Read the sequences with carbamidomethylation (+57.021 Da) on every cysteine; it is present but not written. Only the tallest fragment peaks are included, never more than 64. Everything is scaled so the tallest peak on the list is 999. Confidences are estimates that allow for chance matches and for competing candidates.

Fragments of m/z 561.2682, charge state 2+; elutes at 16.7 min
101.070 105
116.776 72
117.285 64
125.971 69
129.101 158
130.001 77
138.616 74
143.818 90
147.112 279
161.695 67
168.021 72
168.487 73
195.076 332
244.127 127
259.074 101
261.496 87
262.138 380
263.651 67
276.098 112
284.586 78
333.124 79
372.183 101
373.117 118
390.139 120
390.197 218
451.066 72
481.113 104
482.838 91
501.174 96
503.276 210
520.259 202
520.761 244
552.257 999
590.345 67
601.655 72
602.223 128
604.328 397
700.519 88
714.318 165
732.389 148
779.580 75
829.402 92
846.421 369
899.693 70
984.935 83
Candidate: QM(ox)NQTLQDK (99%)
Modifications: oxidation on M2; Molecular formula: C44H76N14O18S; Calculated mass: 1120.5183 Da; Precursor mass error: +3.2 ppm; Intensity explained: 64%; Protein match: Golgin subfamily B member 1 (GOLGB1, Q14789); Location: 1096-1104
Peak identities:
147.112,y1
262.138,y2
390.197,y3
503.276,y4
604.328,y5
732.389,y6
846.421,y7
276.098,b2
390.139,b3
129.101,y1-H2O
244.127,y2-H2O
372.183,y3-H2O
829.402,y7-NH3
259.074,b2-NH3
373.117,b3-NH3
501.174,b4-NH3
602.223,b5-NH3
714.318,b6-H2O
101.070,a1
552.257,precursor-H2O²⁺

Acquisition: Derived from Homo sapiens. Protease used: trypsin. Fragmentation = HCD.